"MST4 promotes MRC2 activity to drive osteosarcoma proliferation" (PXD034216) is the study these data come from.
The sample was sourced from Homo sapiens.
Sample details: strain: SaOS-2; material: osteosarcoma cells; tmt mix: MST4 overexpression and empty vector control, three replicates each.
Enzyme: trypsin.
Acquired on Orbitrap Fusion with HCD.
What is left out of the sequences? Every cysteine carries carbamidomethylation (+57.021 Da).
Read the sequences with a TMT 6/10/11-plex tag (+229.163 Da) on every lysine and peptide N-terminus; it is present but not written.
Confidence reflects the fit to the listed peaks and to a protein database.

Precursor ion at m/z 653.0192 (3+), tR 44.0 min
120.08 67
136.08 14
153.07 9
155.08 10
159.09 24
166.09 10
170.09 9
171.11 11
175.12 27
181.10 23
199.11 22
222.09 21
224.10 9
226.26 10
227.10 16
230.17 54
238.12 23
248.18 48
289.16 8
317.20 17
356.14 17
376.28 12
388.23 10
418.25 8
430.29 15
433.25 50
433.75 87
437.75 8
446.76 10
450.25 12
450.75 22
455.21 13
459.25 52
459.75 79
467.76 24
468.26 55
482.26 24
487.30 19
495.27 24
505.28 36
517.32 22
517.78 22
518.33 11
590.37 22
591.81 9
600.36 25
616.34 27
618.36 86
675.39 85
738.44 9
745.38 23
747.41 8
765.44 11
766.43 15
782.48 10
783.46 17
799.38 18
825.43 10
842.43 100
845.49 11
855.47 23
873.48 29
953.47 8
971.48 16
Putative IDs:
1) STSLGPTLEPEEVVNR [confident, 99%]
Calculated monoisotopic mass: 1956.0367 Da | Precursor error: -0.5 ppm | Backbone bonds with an ion: 13 of 15 | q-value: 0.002 | Precursor neutral mass: 1956.036 Da | Specificity: one end was not made by the enzyme | Order not fixed by the main ion series: P6-T7
Ion assignments: 175.12 is y1 +R, 289.16 is y2 +N, 487.30 is y4 +VV, 616.34 is y5 +E, 745.38 is y6 +E, 842.43 is y7 +P, 971.48 is y8 +E, 317.20 is b1 +S, 418.25 is b2 +T, 505.28 is b3 +S, 618.36 is b4 +L, 675.39 is b5 +G, 873.48 is b7 +PT, 953.47 is y8-H2O, 600.36 is b4-H2O, 855.47 is b7-H2O, 590.37 is a4, 845.49 is a7, 356.14 is int. EPE, 455.21 is int. PEEV, 230.17 is cleaved tag